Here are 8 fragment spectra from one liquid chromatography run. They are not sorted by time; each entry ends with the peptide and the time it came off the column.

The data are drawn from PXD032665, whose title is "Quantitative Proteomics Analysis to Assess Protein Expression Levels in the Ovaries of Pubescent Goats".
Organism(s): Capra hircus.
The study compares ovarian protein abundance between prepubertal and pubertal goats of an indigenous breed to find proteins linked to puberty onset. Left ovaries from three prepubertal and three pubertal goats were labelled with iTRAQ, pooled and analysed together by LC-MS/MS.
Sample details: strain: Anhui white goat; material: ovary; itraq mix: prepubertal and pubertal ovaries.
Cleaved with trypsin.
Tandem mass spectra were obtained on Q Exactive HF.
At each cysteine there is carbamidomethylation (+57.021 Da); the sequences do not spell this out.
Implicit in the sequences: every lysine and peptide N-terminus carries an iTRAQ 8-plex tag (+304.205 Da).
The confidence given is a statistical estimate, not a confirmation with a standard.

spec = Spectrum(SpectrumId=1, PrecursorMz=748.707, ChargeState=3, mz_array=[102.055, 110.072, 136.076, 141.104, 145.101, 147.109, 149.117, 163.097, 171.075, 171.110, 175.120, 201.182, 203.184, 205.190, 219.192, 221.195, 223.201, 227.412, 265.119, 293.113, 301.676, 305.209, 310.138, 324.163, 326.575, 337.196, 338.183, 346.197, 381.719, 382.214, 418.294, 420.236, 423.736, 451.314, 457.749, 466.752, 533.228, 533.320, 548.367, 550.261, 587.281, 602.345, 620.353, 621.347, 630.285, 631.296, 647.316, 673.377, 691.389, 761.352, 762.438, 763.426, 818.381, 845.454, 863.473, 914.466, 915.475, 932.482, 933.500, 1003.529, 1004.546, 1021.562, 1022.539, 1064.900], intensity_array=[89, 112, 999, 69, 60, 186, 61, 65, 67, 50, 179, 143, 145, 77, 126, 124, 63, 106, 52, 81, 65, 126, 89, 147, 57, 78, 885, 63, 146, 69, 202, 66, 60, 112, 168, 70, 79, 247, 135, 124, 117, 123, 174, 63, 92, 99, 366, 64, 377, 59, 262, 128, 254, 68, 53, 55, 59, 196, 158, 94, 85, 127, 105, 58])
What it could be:
* IDSAATSAYELGNPPDYR [99%]
Peak annotations: 102.055 -> imm(E) | 136.076 -> imm(Y) | 175.120 -> y1+ | 265.119 -> int(YE-CO) | 293.113 -> int(YE) | 310.138 -> int(PPD) | 324.163 -> y5++ | 338.183 -> y2+ | 418.294 -> b1+ | 533.228 -> y4-NH3+ | 533.320 -> b2+ | 550.261 -> y4+ | 602.345 -> b3-H2O+ | 620.353 -> b3+ | 630.285 -> y5-NH3+ | 647.316 -> y5+ | 673.377 -> b4-H2O+ | 691.389 -> b4+ | 761.352 -> y6+ | 762.438 -> b5+ | 818.381 -> y7+ | 845.454 -> b6-H2O+ | 863.473 -> b6+ | 932.482 -> b7-H2O+ | 1003.529 -> b8-H2O+ | 1021.562 -> b8+
tR = 43.5 min

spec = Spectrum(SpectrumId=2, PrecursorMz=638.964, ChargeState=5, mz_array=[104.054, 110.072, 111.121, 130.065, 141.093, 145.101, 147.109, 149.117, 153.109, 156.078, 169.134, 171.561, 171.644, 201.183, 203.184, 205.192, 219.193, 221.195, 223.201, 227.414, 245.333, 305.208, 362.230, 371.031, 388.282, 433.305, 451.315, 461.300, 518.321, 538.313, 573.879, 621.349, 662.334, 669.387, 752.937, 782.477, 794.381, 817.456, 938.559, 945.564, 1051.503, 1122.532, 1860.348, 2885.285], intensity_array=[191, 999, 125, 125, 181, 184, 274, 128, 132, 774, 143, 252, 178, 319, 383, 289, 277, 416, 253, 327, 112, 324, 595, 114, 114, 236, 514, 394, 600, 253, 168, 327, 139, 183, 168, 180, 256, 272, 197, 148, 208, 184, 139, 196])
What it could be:
* GVGPVKENDEIQAGIHGVLSMK [99%]
Peak annotations: 104.054 -> imm(M) | 110.072 -> imm(H) | 362.230 -> b1+ | 433.305 -> a2+ | 451.315 -> y1+ | 461.300 -> b2+ | 518.321 -> b3+ | 538.313 -> y7++ | 573.879 -> b6++ | 669.387 -> y3+ | 752.937 -> b9++ | 782.477 -> y4+ | 817.456 -> b10++ | 938.559 -> y6+
tR = 46.5 min

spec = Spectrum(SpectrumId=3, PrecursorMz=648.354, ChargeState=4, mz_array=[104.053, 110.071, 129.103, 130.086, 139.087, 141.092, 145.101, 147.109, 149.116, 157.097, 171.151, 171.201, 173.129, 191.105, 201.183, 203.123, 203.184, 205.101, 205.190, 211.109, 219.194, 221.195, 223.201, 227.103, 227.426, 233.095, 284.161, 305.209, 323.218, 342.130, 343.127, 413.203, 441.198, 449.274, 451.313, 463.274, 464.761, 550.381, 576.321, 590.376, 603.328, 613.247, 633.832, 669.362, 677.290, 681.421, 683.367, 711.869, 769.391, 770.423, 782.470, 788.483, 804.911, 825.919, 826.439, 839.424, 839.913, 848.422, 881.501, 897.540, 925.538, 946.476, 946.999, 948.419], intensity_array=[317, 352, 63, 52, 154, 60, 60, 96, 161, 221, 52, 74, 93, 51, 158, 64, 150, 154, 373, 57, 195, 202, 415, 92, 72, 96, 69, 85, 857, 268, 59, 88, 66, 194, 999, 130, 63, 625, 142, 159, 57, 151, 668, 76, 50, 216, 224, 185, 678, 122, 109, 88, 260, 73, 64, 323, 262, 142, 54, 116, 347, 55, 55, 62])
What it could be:
* VSVPTHPEDVGDASLTMVK [99%]
Peak annotations: 104.053 -> imm(M) | 110.071 -> imm(H) | 129.103 -> int(VG-CO) | 157.097 -> int(VG) | 205.101 -> int(TM-CO) | 227.103 -> int(PE) | 233.095 -> int(TM) | 284.161 -> int(SVP) | 305.209 -> whole tag | 342.130 -> int(PED) | 441.198 -> int(PEDV) | 451.313 -> y1+ | 463.274 -> b6++ | 550.381 -> y2+ | 576.321 -> b8++ | 590.376 -> b3+ | 613.247 -> int(PEDVGD) | 633.832 -> b9++ | 677.290 -> int(PTHPED) | 681.421 -> y3+ | 683.367 -> b10++ | 711.869 -> b11++ | 769.391 -> b12++ | 782.470 -> y4+ | 788.483 -> b5+ | 804.911 -> b13++ | 839.424 -> b14-H2O++ | 848.422 -> b14++ | 897.540 -> a6+ | 925.538 -> b6+ | 946.476 -> b16-H2O++
tR = 38.0 min

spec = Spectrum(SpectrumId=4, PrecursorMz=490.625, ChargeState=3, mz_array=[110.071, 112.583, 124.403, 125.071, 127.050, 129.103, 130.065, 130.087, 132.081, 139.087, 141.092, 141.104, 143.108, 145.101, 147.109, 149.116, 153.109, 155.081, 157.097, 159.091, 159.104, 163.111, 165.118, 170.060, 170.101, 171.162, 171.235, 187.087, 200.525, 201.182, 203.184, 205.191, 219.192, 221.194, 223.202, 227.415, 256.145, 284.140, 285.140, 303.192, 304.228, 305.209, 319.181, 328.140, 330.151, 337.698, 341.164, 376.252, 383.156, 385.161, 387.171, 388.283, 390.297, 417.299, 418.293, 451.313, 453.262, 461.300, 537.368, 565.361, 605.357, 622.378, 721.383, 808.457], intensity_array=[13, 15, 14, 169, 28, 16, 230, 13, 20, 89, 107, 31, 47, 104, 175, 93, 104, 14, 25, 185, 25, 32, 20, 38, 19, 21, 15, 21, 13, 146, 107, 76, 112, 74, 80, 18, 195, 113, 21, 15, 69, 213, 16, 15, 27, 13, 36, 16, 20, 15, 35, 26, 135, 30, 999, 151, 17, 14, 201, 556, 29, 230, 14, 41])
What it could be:
* LFPWGNK [95%]
Peak annotations: 159.091 -> imm(W) | 305.209 -> whole tag | 390.297 -> a1+ | 418.293 -> b1+ | 451.313 -> y1+ | 453.262 -> y5++ | 537.368 -> a2+ | 565.361 -> b2+ | 605.357 -> y3-NH3+ | 622.378 -> y3+ | 808.457 -> y4+
tR = 47.7 min

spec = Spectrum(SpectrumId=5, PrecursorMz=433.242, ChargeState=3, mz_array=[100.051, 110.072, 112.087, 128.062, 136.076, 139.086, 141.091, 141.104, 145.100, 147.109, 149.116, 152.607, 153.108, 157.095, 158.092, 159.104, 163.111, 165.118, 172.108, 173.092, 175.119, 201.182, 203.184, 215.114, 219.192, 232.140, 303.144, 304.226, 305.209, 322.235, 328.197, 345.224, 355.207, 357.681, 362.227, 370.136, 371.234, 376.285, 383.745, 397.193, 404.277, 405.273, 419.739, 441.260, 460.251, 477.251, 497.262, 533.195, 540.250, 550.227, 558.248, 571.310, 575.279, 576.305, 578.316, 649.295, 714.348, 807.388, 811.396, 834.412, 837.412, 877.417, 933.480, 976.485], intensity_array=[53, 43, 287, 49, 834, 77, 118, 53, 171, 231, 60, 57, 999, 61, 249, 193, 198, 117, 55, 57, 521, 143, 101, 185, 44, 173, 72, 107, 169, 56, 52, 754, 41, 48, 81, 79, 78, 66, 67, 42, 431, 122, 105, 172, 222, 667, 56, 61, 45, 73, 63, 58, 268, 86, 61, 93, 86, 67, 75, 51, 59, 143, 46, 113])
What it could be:
* VYRDDIGR [99%]
Peak annotations: 112.087 -> imm(R-NH3) | 136.076 -> imm(Y) | 158.092 -> y1-NH3+ | 175.119 -> y1+ | 215.114 -> y2-NH3+ | 232.140 -> y2+ | 328.197 -> y3-NH3+ | 345.224 -> y3+ | 357.681 -> y6-NH3++ | 362.227 -> b3++ | 376.285 -> a1+ | 404.277 -> b1+ | 419.739 -> b4++ | 460.251 -> y4+ | 477.251 -> b5++ | 550.227 -> int(YRDD) | 558.248 -> y5-NH3+ | 575.279 -> y5+ | 714.348 -> y6-NH3+ | 877.417 -> y7-NH3+
tR = 24.6 min

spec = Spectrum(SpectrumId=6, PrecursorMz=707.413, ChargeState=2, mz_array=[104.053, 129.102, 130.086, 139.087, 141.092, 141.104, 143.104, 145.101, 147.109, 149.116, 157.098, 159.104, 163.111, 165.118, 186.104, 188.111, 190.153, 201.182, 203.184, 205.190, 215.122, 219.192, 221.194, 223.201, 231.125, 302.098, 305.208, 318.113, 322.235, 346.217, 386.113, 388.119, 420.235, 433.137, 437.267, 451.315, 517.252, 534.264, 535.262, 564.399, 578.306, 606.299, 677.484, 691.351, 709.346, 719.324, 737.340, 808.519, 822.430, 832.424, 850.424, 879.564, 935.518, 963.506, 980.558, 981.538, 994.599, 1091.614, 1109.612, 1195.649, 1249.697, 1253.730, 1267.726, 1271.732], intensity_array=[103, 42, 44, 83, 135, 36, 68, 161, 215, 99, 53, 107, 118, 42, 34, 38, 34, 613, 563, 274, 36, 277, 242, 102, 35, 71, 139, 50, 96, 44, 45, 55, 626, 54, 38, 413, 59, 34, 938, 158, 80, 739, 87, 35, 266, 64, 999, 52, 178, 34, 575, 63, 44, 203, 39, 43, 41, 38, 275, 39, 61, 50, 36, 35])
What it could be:
* DDAMLLK [99%]
Peak annotations: 104.053 -> imm(M) | 305.208 -> whole tag | 420.235 -> b1+ | 451.315 -> y1+ | 517.252 -> b2-H2O+ | 535.262 -> b2+ | 564.399 -> y2+ | 578.306 -> a3+ | 606.299 -> b3+ | 677.484 -> y3+ | 709.346 -> a4+ | 719.324 -> b4-H2O+ | 737.340 -> b4+ | 808.519 -> y4+ | 822.430 -> a5+ | 850.424 -> b5+ | 879.564 -> y5+ | 963.506 -> b6+
tR = 37.3 min

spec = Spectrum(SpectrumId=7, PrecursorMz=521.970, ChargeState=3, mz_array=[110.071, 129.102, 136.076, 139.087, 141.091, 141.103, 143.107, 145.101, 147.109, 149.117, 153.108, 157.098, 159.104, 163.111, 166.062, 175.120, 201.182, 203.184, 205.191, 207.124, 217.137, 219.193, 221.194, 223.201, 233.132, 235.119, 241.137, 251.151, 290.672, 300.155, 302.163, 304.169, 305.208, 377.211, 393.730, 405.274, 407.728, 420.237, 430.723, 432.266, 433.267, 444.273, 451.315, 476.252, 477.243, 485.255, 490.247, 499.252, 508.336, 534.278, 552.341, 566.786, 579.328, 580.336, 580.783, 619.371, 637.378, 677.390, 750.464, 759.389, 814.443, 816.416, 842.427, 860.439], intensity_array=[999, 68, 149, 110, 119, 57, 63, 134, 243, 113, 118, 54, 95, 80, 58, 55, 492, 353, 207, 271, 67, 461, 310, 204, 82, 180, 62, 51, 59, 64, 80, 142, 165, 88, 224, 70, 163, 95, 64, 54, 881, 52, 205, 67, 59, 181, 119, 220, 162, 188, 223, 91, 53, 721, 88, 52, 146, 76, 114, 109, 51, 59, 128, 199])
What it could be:
* QFPHLEGK [99%]
Peak annotations: 110.071 -> imm(H) | 300.155 -> int(LEG) | 305.208 -> whole tag | 405.274 -> a1+ | 407.728 -> b4++ | 433.267 -> b1+ | 451.315 -> y1+ | 477.243 -> int(PHLE) | 508.336 -> y2+ | 552.341 -> a2+ | 580.336 -> b2+ | 619.371 -> y3-H2O+ | 637.378 -> y3+ | 677.390 -> b3+ | 750.464 -> y4+ | 814.443 -> b4+
tR = 32.5 min

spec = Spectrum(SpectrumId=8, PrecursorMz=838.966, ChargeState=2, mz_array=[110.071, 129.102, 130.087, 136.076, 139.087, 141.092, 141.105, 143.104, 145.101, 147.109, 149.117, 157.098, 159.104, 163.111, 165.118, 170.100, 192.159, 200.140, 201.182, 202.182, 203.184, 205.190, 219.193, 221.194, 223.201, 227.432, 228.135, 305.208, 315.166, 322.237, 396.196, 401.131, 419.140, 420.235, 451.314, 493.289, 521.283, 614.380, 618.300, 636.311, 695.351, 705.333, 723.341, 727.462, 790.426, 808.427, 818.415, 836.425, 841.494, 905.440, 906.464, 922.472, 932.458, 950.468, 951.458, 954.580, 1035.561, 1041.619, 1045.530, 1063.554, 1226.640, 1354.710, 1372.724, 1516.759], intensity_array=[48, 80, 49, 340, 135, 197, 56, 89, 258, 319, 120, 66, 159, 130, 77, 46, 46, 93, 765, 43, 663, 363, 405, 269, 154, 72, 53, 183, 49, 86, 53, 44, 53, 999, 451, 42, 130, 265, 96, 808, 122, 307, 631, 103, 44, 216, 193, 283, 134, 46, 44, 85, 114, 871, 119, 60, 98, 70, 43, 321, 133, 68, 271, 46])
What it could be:
* DTDSINLYK [99%]
Peak annotations: 136.076 -> imm(Y) | 200.140 -> int(IN-CO) | 228.135 -> int(IN) | 305.208 -> whole tag | 315.166 -> int(SIN) | 420.235 -> b1+ | 451.314 -> y1+ | 493.289 -> a2+ | 521.283 -> b2+ | 614.380 -> y2+ | 618.300 -> b3-H2O+ | 636.311 -> b3+ | 695.351 -> a4+ | 705.333 -> b4-H2O+ | 723.341 -> b4+ | 727.462 -> y3+ | 808.427 -> a5+ | 818.415 -> b5-H2O+ | 836.425 -> b5+ | 841.494 -> y4+ | 922.472 -> a6+ | 932.458 -> b6-H2O+ | 950.468 -> b6+ | 954.580 -> y5+ | 1035.561 -> a7+ | 1041.619 -> y6+ | 1045.530 -> b7-H2O+ | 1063.554 -> b7+
tR = 35.7 min